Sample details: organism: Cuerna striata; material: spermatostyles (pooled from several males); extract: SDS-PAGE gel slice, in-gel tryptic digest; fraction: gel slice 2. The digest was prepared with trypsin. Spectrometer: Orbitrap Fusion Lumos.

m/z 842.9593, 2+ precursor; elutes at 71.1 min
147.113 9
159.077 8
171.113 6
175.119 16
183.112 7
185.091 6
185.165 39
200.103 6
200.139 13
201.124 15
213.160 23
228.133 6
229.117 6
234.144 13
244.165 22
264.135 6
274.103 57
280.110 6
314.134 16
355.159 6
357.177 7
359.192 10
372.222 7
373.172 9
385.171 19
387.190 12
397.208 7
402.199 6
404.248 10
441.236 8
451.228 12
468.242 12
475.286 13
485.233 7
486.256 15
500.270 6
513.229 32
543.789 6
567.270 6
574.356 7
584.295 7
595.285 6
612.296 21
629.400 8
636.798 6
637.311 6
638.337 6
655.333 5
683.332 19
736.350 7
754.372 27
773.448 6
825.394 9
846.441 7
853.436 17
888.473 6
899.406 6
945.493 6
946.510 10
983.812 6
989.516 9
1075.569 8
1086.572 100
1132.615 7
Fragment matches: y1 = 147.113, a2 = 185.165, b2 = 213.160, y2 = 234.144, internal-TGD = 274.103, internal-PTD = 314.134, internal-VTGD = 373.172, internal-PTDA = 385.171, y4 = 404.248, b5-H2O = 468.242, y5 = 475.286, b5 = 486.256, internal-PTDAQ = 513.229, y11²⁺ = 543.789, y6 = 574.356, internal-PTDAQV = 612.296, y8 = 773.448, y9 = 888.473, y10 = 989.516, y11 = 1086.572
ID: LVTGDIPTDAQVAAVSK (0.99)
Modifications: none
Molecular formula: C73H125N19O26
Monoisotopic mass: 1683.9043 Da
Mass error: -0.2 ppm
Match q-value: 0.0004
Neutral mass: 1683.904 Da